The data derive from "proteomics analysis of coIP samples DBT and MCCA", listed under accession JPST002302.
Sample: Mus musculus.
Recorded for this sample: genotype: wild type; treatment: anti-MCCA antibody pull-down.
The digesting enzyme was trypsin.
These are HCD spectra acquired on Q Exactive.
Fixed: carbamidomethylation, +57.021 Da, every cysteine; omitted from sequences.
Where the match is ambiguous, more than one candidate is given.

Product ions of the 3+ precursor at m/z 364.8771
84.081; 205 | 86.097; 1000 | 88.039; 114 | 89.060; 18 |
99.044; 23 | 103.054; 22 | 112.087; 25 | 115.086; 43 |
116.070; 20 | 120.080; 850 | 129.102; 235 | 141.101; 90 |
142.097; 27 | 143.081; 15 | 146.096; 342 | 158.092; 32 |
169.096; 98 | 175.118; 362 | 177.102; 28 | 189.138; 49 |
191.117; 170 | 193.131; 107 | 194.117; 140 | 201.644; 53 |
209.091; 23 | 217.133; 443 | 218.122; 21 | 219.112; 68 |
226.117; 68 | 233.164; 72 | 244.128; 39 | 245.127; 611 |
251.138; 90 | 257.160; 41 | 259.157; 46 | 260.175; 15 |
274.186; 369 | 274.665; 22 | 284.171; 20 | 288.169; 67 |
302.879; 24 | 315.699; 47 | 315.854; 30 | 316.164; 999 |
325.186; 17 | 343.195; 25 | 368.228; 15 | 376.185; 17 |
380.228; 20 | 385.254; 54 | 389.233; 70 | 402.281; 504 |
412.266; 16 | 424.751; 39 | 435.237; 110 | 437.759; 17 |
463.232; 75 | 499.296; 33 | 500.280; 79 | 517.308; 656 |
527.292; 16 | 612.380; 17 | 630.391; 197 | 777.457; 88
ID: [Delta:H(2)C(2)]-FAAFIDKVR
How sure: 0.90
Precursor error: -3.0 ppm
Explained intensity: 87%
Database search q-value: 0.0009
Precursor neutral mass: 1091.609 Da
Assignments:
* 175.118 = y1
* 274.186 = y2
* 402.281 = y3
* 201.644 = y3 2+
* 517.308 = y4
* 259.157 = y4 2+
* 630.391 = y5
* 315.699 = y5 2+
* 777.457 = y6
* 389.233 = y6 2+
* 424.751 = y7 2+
* 245.127 = b2
* 316.164 = b3
* 463.232 = b4
* 158.092 = y1-NH3
* 257.160 = y2-NH3
* 385.254 = y3-NH3
* 193.131 = y3-NH3 2+
* 499.296 = y4-H2O
* 500.280 = y4-NH3
* 612.380 = y5-H2O
* 380.228 = y6-H2O 2+
* 146.096 = a1
* 217.133 = a2
* 288.169 = a3
* 435.237 = a4
* 115.086 = int. AA-CO
* 143.081 = int. AA
* 191.117 = int. AF-CO
* 219.112 = int. AF
* 244.128 = int. DK
* 343.195 = int. DKV
* 376.185 = int. FID
* 84.081 = imm(K-NH3)
* 86.097 = imm(L/I)
* 88.039 = imm(D)
* 112.087 = imm(R-NH3)
* 120.080 = imm(F)